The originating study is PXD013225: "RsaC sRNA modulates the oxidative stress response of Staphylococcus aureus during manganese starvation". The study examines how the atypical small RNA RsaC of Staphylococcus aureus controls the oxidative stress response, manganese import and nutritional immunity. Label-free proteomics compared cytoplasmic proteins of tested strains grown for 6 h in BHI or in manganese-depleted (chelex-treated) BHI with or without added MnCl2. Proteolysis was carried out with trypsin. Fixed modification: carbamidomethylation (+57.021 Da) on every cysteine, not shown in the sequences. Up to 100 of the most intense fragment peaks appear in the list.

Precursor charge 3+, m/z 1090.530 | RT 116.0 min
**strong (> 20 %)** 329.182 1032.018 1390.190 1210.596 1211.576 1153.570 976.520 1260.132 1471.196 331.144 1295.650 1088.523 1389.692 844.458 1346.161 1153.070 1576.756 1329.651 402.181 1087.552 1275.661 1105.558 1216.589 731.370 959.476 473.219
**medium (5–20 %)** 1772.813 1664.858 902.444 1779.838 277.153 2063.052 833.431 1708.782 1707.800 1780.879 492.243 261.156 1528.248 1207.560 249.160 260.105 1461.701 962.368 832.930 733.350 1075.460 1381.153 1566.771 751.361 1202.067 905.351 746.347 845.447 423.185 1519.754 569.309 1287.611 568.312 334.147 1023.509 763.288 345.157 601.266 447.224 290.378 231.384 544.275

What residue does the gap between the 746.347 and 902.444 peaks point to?
Observed 156.097, residue mass 156.101, matched to arginine (R).

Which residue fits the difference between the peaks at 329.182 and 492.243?
Observed 163.061, residue mass 163.063, matched to tyrosine (Y).

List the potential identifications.
SQIYSTAVDNQPSVDVHVLQGERPMAADNK [0.99]

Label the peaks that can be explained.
{"329.182": "b3", "1032.018": "y19++", "1390.190": "y26++ isotope", "1210.596": "y22++", "1153.570": "y21++ isotope", "1260.132": "y23++", "1471.196": "y27++", "1295.650": "y24++", "1088.523": "y10", "1389.692": "y26++", "1346.161": "y25++", "1153.070": "y21++", "1329.651": "y12", "1087.552": "y20-NH3++", "1216.589": "y11", "1664.858": "y15", "902.444": "y8", "277.153": "int(IY)", "2063.052": "y19", "833.431": "y15++ isotope", "492.243": "b4", "261.156": "y2", "1207.560": "b11", "249.160": "int(IY-CO)", "832.930": "y15++", "733.350": "b7-H2O", "1381.153": "y26-NH3++", "751.361": "b7", "1202.067": "y22-NH3++", "746.347": "y7", "423.185": "int(YSTA)", "1023.509": "y19-NH3++", "447.224": "y4"}

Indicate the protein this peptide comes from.
Chaperone protein DnaK (dnaK, P45554), residues 393 to 422.